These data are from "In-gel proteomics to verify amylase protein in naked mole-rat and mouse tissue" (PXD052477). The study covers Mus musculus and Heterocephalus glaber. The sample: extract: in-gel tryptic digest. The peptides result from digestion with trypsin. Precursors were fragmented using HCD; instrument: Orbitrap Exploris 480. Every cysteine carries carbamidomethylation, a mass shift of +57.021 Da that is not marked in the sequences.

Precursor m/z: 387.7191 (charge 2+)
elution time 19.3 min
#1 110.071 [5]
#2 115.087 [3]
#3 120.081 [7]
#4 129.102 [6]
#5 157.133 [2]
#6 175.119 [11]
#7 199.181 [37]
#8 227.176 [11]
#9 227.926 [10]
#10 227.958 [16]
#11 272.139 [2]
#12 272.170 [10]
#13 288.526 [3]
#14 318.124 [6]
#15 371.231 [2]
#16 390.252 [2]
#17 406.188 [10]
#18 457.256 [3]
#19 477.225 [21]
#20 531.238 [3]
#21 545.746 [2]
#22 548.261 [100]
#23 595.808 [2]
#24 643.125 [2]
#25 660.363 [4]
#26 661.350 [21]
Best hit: LLAAACR (0.99)
Modifications: only the fixed ones; Measured neutral mass: 773.424 Da; Order not shown by the fragments: A5-C6
Fragment assignments:
| m/z | ion |
|---|---|
| 175.119 | y1 |
| 199.181 | a2 |
| 227.176 | b2 |
| 318.124 | y2-NH3 |
| 406.188 | y3 |
| 477.225 | y4 |
| 531.238 | y5-NH3 |
| 548.261 | y5 |
| 661.350 | y6 |